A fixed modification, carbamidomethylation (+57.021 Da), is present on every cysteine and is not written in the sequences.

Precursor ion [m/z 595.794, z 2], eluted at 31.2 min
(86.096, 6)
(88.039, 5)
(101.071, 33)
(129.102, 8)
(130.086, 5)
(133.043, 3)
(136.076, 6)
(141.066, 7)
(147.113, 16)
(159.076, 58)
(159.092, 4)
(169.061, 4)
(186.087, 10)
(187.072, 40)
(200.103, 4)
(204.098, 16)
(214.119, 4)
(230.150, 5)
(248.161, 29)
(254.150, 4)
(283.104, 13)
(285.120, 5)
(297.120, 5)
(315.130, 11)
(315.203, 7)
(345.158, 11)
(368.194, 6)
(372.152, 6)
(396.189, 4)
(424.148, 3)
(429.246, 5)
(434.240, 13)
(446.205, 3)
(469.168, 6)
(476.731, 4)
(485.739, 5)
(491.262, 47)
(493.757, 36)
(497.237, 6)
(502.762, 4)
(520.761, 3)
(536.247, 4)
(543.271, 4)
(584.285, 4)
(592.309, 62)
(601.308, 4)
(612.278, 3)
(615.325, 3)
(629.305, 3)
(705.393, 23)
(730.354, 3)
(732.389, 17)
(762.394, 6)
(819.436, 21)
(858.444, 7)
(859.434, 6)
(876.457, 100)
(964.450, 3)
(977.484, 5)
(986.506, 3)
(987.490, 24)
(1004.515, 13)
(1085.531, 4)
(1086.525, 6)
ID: DAQGNLTGWTK 0.99
Modifications: none
Monoisotopic mass: 1189.5728 Da
Intensity explained: 79%
Backbone bonds with an ion: 9 of 10
Precursor neutral mass: 1189.573 Da
Residues the ladder does not order: D1-A2
Marked peaks: y8 876.457, y5 592.309, a2 159.076, y4 491.262, b2 187.072, y9-H2O^2 493.757, Q immonium 101.071, y2 248.161, y9-NH3 987.490, y6 705.393, y7 819.436, y1 147.113, y9 1004.515, y3 434.240, internal TGW 345.158, b3 315.130, internal QG 186.087, y1-H2O 129.102, y8-H2O 858.444, y8-NH3 859.434, b4 372.152, b5-NH3 469.168, L/I immonium 86.096, a1 88.039, y1-NH3 130.086, b3-H2O 297.120, y2-H2O 230.150, W immonium 159.092, internal AQ 200.103, b2-H2O 169.061, y9^2 502.762, internal TGWT 446.205, y9-H2O 986.506

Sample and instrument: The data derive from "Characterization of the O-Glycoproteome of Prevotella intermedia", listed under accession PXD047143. The analysed material came from Prevotella intermedia ATCC 25611 = DSM 20706. The proteins were cleaved with trypsin. The instrument in this experiment was Orbitrap Fusion Lumos.